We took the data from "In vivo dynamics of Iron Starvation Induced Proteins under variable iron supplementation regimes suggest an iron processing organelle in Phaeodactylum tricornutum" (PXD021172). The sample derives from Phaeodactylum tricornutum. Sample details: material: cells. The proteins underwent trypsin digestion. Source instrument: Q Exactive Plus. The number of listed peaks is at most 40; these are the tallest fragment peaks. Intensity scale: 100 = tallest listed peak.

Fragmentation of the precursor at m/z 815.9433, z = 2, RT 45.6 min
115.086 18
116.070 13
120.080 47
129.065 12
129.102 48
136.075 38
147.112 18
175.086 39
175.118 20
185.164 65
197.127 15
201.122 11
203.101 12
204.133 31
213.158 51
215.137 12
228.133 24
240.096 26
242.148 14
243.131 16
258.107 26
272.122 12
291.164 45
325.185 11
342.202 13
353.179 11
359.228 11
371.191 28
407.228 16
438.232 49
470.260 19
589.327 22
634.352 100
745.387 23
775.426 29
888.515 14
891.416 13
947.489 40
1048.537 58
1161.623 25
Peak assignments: y1-H2O 129.10, y1 147.11, a2 185.16, b2 213.16, b3 342.20, y7 888.52
Potential peptides:
  VIEE(+57.02)TNDAWKKLK (30%)